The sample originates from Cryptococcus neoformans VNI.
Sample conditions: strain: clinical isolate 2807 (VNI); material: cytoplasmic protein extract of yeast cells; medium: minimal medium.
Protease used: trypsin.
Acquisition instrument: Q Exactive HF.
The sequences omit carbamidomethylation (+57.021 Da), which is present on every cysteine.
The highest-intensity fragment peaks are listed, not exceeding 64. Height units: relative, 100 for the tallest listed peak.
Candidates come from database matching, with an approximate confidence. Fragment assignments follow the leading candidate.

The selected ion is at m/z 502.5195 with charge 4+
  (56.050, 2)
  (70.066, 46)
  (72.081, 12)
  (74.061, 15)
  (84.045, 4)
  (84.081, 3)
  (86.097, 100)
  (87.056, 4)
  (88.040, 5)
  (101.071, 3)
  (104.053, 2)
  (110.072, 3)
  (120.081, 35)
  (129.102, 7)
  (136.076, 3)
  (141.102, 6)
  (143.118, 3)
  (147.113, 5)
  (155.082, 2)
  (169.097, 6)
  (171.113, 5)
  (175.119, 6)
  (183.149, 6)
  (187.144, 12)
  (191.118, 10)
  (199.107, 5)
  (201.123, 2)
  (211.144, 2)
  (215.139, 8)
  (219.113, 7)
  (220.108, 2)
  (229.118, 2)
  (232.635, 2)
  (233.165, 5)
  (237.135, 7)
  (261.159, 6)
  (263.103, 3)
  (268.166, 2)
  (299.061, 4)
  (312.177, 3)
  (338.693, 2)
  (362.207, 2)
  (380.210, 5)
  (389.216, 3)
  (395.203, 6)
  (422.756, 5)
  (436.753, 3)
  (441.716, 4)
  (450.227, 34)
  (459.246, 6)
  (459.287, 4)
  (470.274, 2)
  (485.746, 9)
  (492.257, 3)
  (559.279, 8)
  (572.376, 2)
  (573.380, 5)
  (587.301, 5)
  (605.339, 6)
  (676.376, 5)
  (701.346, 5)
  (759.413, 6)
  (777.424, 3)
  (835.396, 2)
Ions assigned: imm L/I (86.10), imm P (70.07), imm F (120.08), y8 2+ (450.23), imm T (74.06), TL-CO internal (187.14), imm V (72.08), FA-CO internal (191.12), y9 2+ (485.75), TL internal (215.14), y10 2+ (559.28), FA internal (219.11), b2 (237.14), y1 (175.12), b6 (605.34), b8-H2O (759.41), PL-CO internal (183.15), b4 (395.20), LF internal (261.16), AP-CO internal (141.10), AP internal (169.10), y3 (459.25), LF-CO internal (233.17), TP internal (199.11), TP-CO internal (171.11), b8-H2O 2+ (380.21), b7 (676.38), y5 (587.30), y6 (701.35), y8-NH3 2+ (441.72), imm N (87.06), b8 (777.42), b5 (492.26), imm H (110.07), b8 2+ (389.22), y2 (312.18), b9-H2O 2+ (436.75), PL internal (211.14), TLF internal (362.21), b7 2+ (338.69)
Plausible peptides:
  VHGTPLATLFAPTNGAFHR (almost certain)
Modifications: none; Elemental formula: C92H139N27O24; Calculated monoisotopic mass: 2006.0486 Da; Error: +0.1 ppm; Backbone bonds with an ion: 14 of 18; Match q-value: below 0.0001; Protein: FAS1 domain-containing protein (CNAG_02685, J9VHV3); Location: 322-340